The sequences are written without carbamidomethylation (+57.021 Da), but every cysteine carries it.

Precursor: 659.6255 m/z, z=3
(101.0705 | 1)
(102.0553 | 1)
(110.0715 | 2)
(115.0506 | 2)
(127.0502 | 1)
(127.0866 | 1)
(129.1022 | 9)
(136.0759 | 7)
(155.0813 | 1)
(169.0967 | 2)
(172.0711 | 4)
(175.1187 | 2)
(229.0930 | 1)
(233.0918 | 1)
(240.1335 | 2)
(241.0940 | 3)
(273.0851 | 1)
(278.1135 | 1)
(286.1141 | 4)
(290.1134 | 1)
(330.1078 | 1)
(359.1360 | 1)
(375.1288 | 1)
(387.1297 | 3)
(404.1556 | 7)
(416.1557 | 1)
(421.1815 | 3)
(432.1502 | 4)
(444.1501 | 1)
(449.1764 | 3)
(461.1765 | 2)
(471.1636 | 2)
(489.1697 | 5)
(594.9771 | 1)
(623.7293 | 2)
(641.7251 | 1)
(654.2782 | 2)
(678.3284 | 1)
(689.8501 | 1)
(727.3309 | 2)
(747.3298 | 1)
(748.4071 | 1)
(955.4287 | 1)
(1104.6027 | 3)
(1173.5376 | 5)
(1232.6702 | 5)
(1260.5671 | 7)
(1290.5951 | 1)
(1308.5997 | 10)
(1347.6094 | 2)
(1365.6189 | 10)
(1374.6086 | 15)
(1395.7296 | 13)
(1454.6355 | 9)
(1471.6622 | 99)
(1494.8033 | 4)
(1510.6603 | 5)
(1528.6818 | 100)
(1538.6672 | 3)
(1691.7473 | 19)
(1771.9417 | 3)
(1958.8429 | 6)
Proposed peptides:
#1 GGGGGGDPGGGQRAFTAAAGAAGC, probability 0.90
Modifications: only the fixed ones | Monoisotopic mass: 1975.8555 Da | Error: -0.4 ppm | Intensity explained: 40% | Backbone bonds with an ion: 7 of 23 | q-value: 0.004 | Protein: SH2 domain-containing adapter protein B (Shb, Q6PD21) | Residues: 115-138
Fragment ions:
y(14)	1308.5997
y(15)	1365.6189
y(19)	1691.7473
b(2)	115.0506
b(3)	172.0711
b(4)	229.0930
b(5)	286.1141
b(18)	1471.6622
y(14)-H2O	1290.5951
y(15)-H2O	1347.6094
b(18)-NH3	1454.6355
b(18)-H2O++	727.3309
Q immonium	101.0705
Likely co-fragmented peptide: GGGNYGPGGSGGSGGYGGRSRY, charge 3, m/z 659.62; its peaks: b(5) 449.1764, y(12) 1173.5376, y(13) 1260.5671, y(15) 1374.6086, y(17) 1528.6818

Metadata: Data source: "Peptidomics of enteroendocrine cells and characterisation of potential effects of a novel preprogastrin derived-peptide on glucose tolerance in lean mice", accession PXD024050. The sample originates from Mus musculus. Keep in mind that nobody digested this sample with a protease before measuring it. What were the spectra measured on? Q Exactive.